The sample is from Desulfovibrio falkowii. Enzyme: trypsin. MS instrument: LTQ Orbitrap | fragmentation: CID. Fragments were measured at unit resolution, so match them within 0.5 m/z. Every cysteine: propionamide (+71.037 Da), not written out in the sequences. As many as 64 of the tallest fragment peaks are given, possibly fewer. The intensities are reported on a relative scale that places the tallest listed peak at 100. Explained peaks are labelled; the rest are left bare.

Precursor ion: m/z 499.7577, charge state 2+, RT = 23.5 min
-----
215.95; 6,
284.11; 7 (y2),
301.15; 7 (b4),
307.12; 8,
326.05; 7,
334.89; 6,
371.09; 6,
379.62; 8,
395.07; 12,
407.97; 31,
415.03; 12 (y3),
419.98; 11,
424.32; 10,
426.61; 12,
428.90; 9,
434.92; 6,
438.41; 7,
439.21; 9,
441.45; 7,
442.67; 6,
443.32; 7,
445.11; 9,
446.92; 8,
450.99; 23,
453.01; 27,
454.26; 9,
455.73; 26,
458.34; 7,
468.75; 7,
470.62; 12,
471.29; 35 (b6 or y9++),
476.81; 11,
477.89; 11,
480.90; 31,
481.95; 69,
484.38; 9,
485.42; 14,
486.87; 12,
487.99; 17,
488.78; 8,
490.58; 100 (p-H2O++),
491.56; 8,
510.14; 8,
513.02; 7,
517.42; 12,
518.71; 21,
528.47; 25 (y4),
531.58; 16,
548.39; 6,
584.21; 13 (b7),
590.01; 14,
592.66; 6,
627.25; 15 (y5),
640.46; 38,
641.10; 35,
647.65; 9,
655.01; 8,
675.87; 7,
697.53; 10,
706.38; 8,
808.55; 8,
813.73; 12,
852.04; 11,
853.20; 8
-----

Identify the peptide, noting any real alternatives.
GGADAVLMHK
Reliability: 0.99